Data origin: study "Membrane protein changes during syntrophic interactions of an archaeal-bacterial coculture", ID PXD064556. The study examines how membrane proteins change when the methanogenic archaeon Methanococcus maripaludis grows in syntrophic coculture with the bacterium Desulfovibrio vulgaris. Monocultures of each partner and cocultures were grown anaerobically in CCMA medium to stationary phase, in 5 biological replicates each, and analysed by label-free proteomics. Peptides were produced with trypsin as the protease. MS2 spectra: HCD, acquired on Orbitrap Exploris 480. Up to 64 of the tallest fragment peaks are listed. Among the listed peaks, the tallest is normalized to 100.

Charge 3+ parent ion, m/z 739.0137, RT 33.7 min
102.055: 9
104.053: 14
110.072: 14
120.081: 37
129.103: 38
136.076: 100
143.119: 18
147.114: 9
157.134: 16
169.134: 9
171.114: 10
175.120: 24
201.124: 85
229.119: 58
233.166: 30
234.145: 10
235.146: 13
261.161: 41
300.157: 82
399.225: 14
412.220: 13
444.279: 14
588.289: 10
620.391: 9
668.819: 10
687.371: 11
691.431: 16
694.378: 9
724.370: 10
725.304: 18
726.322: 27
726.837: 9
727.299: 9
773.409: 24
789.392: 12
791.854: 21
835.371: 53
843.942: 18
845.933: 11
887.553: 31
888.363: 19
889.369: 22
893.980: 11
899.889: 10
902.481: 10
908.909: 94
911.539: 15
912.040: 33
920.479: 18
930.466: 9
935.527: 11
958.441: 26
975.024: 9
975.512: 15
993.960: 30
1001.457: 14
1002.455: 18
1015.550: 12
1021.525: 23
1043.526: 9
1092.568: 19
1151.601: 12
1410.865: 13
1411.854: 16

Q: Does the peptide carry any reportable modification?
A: None.

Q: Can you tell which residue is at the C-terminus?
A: Arginine, i.e. R.

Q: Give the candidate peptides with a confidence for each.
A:
* DIAVFSMDDEATFGKEFHR: 0.99

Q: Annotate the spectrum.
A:
- 175.120: y1
- 588.289: y4
- 773.409: y6
- 920.479: y7
- 1021.525: y8
- 1092.568: y9
- 668.819: y11++
- 791.854: y13++
- 835.371: y14++
- 908.909: y15++
- 958.441: y16++
- 993.960: y17++
- 229.119: b2
- 300.157: b3
- 399.225: b4
- 201.124: a2
- 143.119: internal-AV-CO
- 171.114: internal-AV
- 102.055: E immonium
- 104.053: M immonium
- 110.072: H immonium
- 120.081: F immonium